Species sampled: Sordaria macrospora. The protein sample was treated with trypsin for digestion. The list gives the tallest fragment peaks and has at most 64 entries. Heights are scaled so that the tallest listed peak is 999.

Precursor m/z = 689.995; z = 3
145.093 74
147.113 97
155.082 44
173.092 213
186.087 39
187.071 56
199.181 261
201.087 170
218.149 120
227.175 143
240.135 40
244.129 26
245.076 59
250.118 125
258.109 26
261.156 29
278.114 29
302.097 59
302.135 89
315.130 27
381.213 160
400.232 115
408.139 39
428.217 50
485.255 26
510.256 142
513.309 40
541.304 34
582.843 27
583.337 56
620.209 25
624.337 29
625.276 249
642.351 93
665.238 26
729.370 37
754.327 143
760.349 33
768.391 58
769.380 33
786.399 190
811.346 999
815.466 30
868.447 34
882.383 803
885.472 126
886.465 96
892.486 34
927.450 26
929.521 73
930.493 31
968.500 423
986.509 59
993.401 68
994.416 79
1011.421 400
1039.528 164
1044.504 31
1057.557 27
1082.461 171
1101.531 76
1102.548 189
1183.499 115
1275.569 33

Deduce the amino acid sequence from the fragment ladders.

With m/z 689.995 and charge 3+, the precursor has a neutral mass of 2066.963 Da.

y fragments, read from the C-terminus, starting with one water and one proton (19.018):
y1 147.113: +128.095 = K
y2 218.149: +71.036 = A
y3 381.213: +163.064 = Y
y4 510.256: +129.043 = E
y5 625.276: +115.020 = D
y6 754.327: +129.051 = E
y7 811.346: +57.019 = G
y8 882.383: +71.037 = A
y9 1011.421: +129.038 = E
y10 1082.461: +71.040 = A
y11 1183.499: +101.038 = T
Subtract the last y ion from the whole peptide (MH+): 884.47 = a gap (residues unknown)

Stepping through the b ions from the N-terminus, beginning from a proton (1.007):
b2 227.175: +226.168 = tentatively L/I + L/I
b(n) 541.304: +314.129 = a mass that would fit Q + W
b(n) 642.351: +101.047 = T
b(n) 729.370: +87.019 = S
b(n) 786.399: +57.029 = G
b(n) 885.472: +99.073 = V
b(n) 986.509: +101.037 = T
b(n) 1057.557: +71.048 = A

The steps fix [gap 226.168][gap 314.129]TSGVTAEAGEDEYAK, where a mass stands for residues that they leave open.

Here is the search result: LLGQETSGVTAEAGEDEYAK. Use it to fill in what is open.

The gap of 226.168 is LL, calculated 226.168.
The gap of 314.129 is GQE, calculated 314.123.
Calculated mass 2066.964 Da; observed 2066.963 Da.

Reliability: confident, 99%
Fragment annotation:
| m/z | ion |
|---|---|
| 147.113 | y1 |
| 155.082 | int. TA-H2O |
| 173.092 | int. TA |
| 186.087 | int. GQ |
| 187.071 | int. GE |
| 199.181 | a2 |
| 201.087 | int. AE |
| 218.149 | y2 |
| 227.175 | b2 |
| 244.129 | int. SGV |
| 245.076 | int. ED |
| 258.109 | int. QE |
| 302.097 | int. GED |
| 302.135 | int. TAE |
| 315.130 | int. GQE |
| 381.213 | y3 |
| 408.139 | int. DEY |
| 428.217 | int. LGQE |
| 510.256 | y4 |
| 541.304 | b5 |
| 624.337 | b6-H2O |
| 625.276 | y5 |
| 642.351 | b6 |
| 729.370 | b7 |
| 754.327 | y6 |
| 768.391 | b8-H2O |
| 769.380 | b8-NH3 |
| 786.399 | b8 |
| 811.346 | y7 |
| 868.447 | b9-NH3 |
| 882.383 | y8 |
| 885.472 | b9 |
| 968.500 | b10-H2O |
| 986.509 | b10 |
| 993.401 | y9-H2O |
| 994.416 | y9-NH3 |
| 1011.421 | y9 |
| 1039.528 | b11-H2O |
| 1057.557 | b11 |
| 1082.461 | y10 |
| 1183.499 | y11 |